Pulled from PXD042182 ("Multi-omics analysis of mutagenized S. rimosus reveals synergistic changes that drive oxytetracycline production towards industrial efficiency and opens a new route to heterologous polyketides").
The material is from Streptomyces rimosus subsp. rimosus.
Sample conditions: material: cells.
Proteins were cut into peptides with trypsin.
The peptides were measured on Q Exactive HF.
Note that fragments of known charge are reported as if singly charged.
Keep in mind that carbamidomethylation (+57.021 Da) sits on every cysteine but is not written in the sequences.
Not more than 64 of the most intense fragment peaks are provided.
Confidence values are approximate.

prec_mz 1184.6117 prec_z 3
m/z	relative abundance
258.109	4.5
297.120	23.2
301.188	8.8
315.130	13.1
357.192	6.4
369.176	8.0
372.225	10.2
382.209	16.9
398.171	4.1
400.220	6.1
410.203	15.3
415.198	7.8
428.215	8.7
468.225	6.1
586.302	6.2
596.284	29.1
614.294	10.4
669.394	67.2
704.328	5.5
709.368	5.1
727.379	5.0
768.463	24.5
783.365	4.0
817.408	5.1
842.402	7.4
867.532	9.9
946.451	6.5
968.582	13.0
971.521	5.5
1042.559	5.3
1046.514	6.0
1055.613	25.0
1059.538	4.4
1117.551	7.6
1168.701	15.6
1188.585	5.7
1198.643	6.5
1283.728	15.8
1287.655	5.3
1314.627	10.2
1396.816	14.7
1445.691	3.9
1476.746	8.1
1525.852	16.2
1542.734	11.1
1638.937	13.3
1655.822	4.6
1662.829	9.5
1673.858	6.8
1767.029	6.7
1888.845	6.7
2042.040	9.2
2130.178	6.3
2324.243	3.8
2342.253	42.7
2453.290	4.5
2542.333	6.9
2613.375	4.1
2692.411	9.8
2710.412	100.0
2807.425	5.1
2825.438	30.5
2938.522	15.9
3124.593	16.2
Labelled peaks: {"y3 +GPK": 301.188, "y4 +A": 372.225, "y7 +PSI": 669.394, "y8 +V": 768.463, "y9 +V": 867.532, "y10 +T": 968.582, "y11 +S": 1055.613, "y12 +L": 1168.701, "y13 +D": 1283.728, "y14 +L": 1396.816, "y15 +E": 1525.852, "y16 +L": 1638.937, "y17 +K": 1767.029, "y20 +FSE": 2130.178, "y22 +PD": 2342.253, "y24 +AE": 2542.333, "y25 +A": 2613.375, "y26 +P": 2710.412, "y27 +D": 2825.438, "y28 +L": 2938.522, "y29 +W": 3124.593, "b2 +EQ": 258.109, "b3 +G": 315.130, "b4 +L": 428.215, "b5 +W": 614.294, "b6 +L": 727.379, "b7 +D": 842.402, "y22-H2O": 2324.243, "y23-H2O": 2453.290, "y26-H2O": 2692.411, "y27-H2O": 2807.425, "b3-H2O": 297.120, "b4-H2O": 410.203, "b5-H2O": 596.284, "b6-H2O": 709.368, "a4": 400.220, "a5": 586.302, "GLW internal": 357.192, "PAAE internal": 369.176, "WLD internal": 415.198, "PDFSEK internal": 704.328}
Putative peptide: EQGLWLDPAAEPDFSEKLELDLSTVVPSIAGPK
Estimated confidence: very strong, 99%
Modifications: none
Chemical formula: C161H251N37O53
Monoisotopic mass: 3550.8083 Da
Error: +1.4 ppm
Intensity explained: 80%
Cleavages seen: 23 of 32
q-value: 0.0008
Protein: Aconitate hydratase (acnA, A0ABY3YWV9)
Protein's organism: Streptomyces rimosus